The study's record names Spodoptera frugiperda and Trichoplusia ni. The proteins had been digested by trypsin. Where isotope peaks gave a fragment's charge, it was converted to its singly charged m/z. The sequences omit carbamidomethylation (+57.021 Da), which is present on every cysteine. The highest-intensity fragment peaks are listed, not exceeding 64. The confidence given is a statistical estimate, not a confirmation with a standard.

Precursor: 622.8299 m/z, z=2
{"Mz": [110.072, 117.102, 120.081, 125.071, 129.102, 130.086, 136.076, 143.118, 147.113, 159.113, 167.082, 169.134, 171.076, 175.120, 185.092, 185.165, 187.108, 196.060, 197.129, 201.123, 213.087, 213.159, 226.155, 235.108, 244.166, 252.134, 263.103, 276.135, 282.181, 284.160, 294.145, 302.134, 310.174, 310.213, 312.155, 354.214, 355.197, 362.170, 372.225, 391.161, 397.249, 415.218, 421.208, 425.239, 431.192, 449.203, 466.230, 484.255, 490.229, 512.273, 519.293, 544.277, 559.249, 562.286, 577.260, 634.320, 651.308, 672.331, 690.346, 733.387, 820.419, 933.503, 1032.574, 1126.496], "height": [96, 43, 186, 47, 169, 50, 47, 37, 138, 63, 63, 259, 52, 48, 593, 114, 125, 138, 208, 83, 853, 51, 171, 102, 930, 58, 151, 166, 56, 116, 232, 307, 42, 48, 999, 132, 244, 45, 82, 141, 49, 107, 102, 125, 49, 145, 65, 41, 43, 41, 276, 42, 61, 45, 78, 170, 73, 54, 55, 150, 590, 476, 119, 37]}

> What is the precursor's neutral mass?
1243.645 Da, the result of (m/z minus 1.00728) times 2.

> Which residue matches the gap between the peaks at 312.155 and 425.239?
Measured gap 113.084 versus residue mass 113.084: a match to leucine or isoleucine (L/I).

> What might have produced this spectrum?
#1 DPVLSVDFQPK (confident)

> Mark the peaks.
312.16 → b3
244.17 → y2
213.09 → b2
185.09 → a2
820.42 → y7
933.50 → y8
302.13 → internal SVD
519.29 → y4
169.13 → internal PV-CO
355.20 → y3-NH3
294.15 → b3-H2O
197.13 → internal PV
120.08 → imm(F)
226.16 → y2-H2O
634.32 → y5
129.10 → y1-H2O
276.14 → internal FQ
263.10 → internal DF
733.39 → y6
449.20 → internal SVDF
391.16 → internal DFQ
147.11 → y1
354.21 → y3-H2O
425.24 → b4
187.11 → internal SV
1032.57 → y9
284.16 → a3
185.17 → internal VL-CO
415.22 → internal LSVD
235.11 → internal DF-CO
201.12 → internal LS
372.23 → y3
159.11 → internal SV-CO
213.16 → internal VL
130.09 → y1-NH3
310.21 → internal PVL
362.17 → internal VDF
490.23 → internal VDFQ
512.27 → b5

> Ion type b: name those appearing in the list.
b2, b3, b4 and b5.